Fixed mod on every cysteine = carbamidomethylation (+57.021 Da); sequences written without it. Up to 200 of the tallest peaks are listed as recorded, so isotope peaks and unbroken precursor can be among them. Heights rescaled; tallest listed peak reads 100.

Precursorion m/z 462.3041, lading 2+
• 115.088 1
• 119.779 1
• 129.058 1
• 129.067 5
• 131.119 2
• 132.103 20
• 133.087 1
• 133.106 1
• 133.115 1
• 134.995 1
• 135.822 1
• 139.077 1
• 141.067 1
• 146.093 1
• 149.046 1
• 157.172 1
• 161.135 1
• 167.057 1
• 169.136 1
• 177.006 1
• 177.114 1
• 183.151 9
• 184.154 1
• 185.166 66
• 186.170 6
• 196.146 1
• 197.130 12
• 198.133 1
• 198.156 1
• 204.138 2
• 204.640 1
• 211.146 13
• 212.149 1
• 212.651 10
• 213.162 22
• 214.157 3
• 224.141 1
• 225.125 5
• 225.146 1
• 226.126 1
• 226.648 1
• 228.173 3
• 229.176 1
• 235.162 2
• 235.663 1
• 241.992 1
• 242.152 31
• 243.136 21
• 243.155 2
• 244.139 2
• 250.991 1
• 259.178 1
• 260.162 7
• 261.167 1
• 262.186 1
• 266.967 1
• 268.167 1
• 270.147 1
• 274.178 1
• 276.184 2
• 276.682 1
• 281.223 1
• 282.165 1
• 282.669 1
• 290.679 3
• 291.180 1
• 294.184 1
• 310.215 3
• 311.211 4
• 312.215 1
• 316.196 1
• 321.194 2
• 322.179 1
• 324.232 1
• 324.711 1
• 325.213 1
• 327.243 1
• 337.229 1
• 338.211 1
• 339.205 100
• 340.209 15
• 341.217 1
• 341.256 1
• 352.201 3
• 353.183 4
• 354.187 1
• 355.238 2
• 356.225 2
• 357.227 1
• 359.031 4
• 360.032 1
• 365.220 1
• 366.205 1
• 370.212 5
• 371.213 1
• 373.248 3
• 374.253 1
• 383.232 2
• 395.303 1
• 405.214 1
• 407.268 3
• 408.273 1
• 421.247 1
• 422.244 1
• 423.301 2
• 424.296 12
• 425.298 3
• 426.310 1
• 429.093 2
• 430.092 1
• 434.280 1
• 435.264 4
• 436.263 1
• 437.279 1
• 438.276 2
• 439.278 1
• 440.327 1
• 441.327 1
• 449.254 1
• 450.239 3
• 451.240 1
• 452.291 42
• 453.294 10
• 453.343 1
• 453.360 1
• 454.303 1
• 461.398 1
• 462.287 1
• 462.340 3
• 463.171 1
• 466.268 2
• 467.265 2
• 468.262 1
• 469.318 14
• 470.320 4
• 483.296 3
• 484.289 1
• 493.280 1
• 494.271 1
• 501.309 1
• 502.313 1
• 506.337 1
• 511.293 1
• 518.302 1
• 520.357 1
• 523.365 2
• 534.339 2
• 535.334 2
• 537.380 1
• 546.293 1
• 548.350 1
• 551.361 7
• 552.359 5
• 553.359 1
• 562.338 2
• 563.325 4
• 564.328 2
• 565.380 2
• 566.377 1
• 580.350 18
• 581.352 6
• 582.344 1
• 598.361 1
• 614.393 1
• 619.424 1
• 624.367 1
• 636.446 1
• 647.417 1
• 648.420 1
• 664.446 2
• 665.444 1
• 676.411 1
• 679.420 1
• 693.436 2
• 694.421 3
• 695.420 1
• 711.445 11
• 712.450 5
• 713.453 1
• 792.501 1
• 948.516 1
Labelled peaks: y1 +L = 132.103 | y2 +Q = 260.162 | y3 +I = 373.248 | y4 +Q = 501.309 | y5 +L = 614.393 | y6 +P = 711.445 | b2 +LV = 213.162 | b3 +P = 310.215 | b4 +L = 423.301 | b5 +Q = 551.361 | b6 +I = 664.446 | b7 +Q = 792.501 | y2-H2O = 242.152 | y2-NH3 = 243.136 | y3-H2O = 355.238 | y3-NH3 = 356.225 | y4-H2O = 483.296 | y6-NH3 = 694.421 | b5-NH3 = 534.339 | b6-NH3 = 647.417 | a2 = 185.166 | a4 = 395.303 | a5 = 523.365 | a6 = 636.446 | int PLQ = 339.205 | int QIQ = 370.212 | int VPLQ = 438.276 | int PLQI = 452.291 | int PLQIQ = 580.350 | y1 iso1 = 133.106 | a2 iso1 = 186.170 | y2-H2O iso1 = 243.155 | y2-NH3 iso1 = 244.139 | y2 iso1 = 261.167 | int PLQ iso1 = 340.209 | y3-NH3 iso1 = 357.227 | int QIQ iso1 = 371.213 | y3 iso1 = 374.253 | int VPLQ iso1 = 439.278 | int PLQI iso1 = 453.294 | y4 iso1 = 502.313 | b5 iso1 = 552.359 | b5 iso2 = 553.359 | int PLQIQ iso1 = 581.352 | b6 iso1 = 665.444 | y6-NH3 iso1 = 695.420 | y6 iso1 = 712.450 | y6 iso2 = 713.453
Best hit: LVPLQIQL
Confidence in the match: high, 99%
Modified residues: none | Elemental formula: C44H78N10O11 | Share of listed intensity explained: 68% | Source protein: Isochorismatase domain-containing protein 1 (ISOC1, Q96CN7) | Measured neutral mass: 922.594 Da

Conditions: The sample is from Homo sapiens. MS2 fragmentation method: HCD.